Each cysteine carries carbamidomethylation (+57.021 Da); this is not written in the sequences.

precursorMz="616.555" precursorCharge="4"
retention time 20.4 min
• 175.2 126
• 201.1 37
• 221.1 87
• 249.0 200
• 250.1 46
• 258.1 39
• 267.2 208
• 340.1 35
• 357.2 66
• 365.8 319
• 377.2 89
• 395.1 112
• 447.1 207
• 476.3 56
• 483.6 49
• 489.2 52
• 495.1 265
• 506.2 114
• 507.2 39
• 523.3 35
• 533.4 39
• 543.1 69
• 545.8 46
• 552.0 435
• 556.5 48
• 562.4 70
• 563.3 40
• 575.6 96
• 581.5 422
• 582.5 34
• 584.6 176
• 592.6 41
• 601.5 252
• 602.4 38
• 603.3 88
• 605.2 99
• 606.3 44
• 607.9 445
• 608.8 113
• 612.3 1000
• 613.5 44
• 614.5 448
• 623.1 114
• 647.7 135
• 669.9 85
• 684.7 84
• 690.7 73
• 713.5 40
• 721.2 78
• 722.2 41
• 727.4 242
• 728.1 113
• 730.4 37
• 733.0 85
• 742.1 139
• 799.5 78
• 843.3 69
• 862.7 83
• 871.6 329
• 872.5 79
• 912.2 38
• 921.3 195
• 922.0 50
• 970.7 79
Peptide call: EHQEVVGSDGSHVGTVDKVRGDR 99%
Calculated monoisotopic mass: 2462.1898 Da; Share of listed intensity explained: 66%; Cleavages seen: 13 of 22; Measured neutral mass: 2462.191 Da
Identified fragments:
• 175.2 126 y1
• 201.1 37 none
• 221.1 87 none
• 249.0 200 b2-H2O
• 250.1 46 none
• 258.1 39 none
• 267.2 208 b2
• 340.1 35 none
• 357.2 66 none
• 365.8 319 y6 2+
• 377.2 89 b3-H2O
• 395.1 112 b3
• 447.1 207 y12 3+
• 476.3 56 none
• 483.6 49 none
• 489.2 52 none
• 495.1 265 y14 3+
• 506.2 114 b4-H2O
• 507.2 39 none
• 523.3 35 y9 2+
• 533.4 39 none
• 543.1 69 none
• 545.8 46 none
• 552.0 435 y10 2+
• 556.5 48 none
• 562.4 70 none
• 563.3 40 none
• 575.6 96 none
• 581.5 422 y17 3+
• 582.5 34 none
• 584.6 176 none
• 592.6 41 none
• 601.5 252 y11 2+
• 602.4 38 none
• 603.3 88 none
• 605.2 99 b5-H2O
• 606.3 44 none
• 607.9 445 none
• 608.8 113 none
• 612.3 1000 precursor-H2O 4+
• 613.5 44 none
• 614.5 448 y18 3+
• 623.1 114 b5 or b12-H2O 2+
• 647.7 135 y19 3+
• 669.9 85 y12 2+
• 684.7 84 none
• 690.7 73 none
• 713.5 40 none
• 721.2 78 none
• 722.2 41 none
• 727.4 242 none
• 728.1 113 none
• 730.4 37 y6
• 733.0 85 y14-H2O 2+ or y21 3+
• 742.1 139 y14 2+
• 799.5 78 y15 2+
• 843.3 69 none
• 862.7 83 none
• 871.6 329 y17 2+
• 872.5 79 none
• 912.2 38 none
• 921.3 195 y18 2+
• 922.0 50 none
• 970.7 79 y19 2+

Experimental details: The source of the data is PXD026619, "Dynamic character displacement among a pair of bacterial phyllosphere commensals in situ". The study's record names Rhizobium sp. Leaf68 and Sphingomonas sp. Leaf257. The protease used was trypsin. Instrument: Orbitrap Fusion; fragmentation: HCD. Fragment m/z values are accurate only to about 0.5.